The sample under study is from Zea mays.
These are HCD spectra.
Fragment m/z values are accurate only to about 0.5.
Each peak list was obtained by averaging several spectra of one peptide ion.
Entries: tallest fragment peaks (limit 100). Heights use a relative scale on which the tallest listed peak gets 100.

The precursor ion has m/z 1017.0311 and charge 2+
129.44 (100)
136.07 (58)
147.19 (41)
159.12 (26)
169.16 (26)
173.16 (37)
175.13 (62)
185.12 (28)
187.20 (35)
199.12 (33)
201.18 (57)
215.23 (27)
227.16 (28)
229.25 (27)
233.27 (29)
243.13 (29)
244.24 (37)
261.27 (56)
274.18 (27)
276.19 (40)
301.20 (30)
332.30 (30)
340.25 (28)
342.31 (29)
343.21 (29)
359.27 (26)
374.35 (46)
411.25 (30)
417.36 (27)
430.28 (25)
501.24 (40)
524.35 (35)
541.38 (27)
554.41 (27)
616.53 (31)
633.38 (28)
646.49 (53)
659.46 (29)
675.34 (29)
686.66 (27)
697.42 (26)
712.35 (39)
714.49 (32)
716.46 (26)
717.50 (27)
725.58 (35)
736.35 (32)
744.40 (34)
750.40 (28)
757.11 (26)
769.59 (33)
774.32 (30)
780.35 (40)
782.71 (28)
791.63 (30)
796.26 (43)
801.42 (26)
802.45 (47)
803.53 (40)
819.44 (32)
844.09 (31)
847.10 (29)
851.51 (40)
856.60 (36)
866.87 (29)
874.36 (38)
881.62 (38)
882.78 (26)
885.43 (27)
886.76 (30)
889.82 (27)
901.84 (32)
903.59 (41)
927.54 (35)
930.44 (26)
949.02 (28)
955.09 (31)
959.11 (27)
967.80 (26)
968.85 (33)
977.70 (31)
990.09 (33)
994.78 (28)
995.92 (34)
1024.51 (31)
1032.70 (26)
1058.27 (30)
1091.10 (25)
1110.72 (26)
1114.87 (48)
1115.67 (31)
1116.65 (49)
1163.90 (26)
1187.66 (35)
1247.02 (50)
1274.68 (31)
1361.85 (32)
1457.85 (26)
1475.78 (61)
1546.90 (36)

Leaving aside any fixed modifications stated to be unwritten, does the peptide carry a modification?
No modification to report.

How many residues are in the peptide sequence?
21 residues in total.

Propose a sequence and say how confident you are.
FLLLAGGSSAVNTGVSEEGPK (secure, 99%)

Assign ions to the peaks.
ion	m/z
y1	147.19
y2-NH3	227.16
a2	233.27
y2	244.24
b2	261.27
y3	301.20
b3	374.35
y4	430.28
y5-H2O or b5-NH3	541.38
y6	646.49
y8	802.45
y9-H2O	885.43
y9	903.59
y11	1116.65
y12	1187.66
y13	1274.68
y14	1361.85
b16-NH3	1457.85
y16	1475.78
y17	1546.90

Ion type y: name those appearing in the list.
y1, y2, y3, y4, y6, y8, y9, y11, y12, y13, y14, y16 and y17.

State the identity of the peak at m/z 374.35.
That's b3 at m/z 374.35, in other words the first 3 residues (FLL), charge 1+.